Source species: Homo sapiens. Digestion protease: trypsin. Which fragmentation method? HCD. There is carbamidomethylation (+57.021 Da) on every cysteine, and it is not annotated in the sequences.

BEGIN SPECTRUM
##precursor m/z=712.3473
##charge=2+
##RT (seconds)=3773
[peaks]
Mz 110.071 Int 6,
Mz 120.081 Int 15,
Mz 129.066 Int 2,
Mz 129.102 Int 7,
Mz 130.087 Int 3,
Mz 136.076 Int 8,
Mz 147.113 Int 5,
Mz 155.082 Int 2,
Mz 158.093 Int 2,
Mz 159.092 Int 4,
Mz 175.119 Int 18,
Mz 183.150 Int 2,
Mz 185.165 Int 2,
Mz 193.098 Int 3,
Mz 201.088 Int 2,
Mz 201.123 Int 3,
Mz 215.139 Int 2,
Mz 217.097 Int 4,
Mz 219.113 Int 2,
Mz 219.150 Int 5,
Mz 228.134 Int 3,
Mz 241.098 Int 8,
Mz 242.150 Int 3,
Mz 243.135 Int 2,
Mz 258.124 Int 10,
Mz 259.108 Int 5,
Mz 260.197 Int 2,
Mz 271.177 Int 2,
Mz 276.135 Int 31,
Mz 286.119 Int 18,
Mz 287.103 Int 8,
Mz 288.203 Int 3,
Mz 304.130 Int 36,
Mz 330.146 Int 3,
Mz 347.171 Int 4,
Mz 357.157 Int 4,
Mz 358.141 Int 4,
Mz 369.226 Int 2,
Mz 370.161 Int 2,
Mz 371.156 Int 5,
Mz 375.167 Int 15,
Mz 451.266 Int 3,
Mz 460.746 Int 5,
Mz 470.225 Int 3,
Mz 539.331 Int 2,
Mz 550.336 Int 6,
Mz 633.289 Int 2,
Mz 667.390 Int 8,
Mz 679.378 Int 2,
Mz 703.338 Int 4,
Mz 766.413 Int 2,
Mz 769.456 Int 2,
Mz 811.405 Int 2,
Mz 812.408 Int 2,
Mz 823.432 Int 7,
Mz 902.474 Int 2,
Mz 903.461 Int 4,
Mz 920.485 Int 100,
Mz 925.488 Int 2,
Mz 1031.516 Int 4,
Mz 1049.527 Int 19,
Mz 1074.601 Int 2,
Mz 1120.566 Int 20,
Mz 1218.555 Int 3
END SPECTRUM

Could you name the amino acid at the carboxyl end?
Arginine [R].

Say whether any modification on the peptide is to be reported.
Yes. To report: acetylation on the N-terminus.

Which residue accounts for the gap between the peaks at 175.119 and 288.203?
The residue mass of leucine or isoleucine (L/I) is 113.084, which matches the gap of 113.084.

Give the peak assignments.
y1 +R at 175.119 | y2 +L at 288.203 | y3 +Y at 451.266 | y4 +V at 550.336 | y5 +E at 679.378 | y6 +S at 766.413 | y7 +G at 823.432 | y8 +P at 920.485 | y8^2+ at 460.746 | y9 +E at 1049.527 | y10 +A at 1120.566 | b2 +[Acetyl]-NF at 304.130 | b3 +A at 375.167 | y1-NH3 at 158.093 | y2-NH3 at 271.177 | y8-H2O at 902.474 | y8-NH3 at 903.461 | y9-H2O at 1031.516 | b2-H2O at 286.119 | b2-NH3 at 287.103 | b3-H2O at 357.157 | b3-NH3 at 358.141 | a1 at 129.066 | a2 at 276.135 | a3 at 347.171 | parent-H2O^2+ at 703.338 | int. PG at 155.082 | int. AE at 201.088 | int. FA at 219.113 | int. EPGS at 371.156 | int. PGSEV at 470.225 | int. PGSEVY at 633.289 | imm. F at 120.081 | imm. Y at 136.076

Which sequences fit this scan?
[Acetyl]-NFAEPGSEVYLR (0.99)

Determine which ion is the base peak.
m/z 920.485 is assigned as y8, that is, the last 8 residues (PGSEVYLR), charge 1+.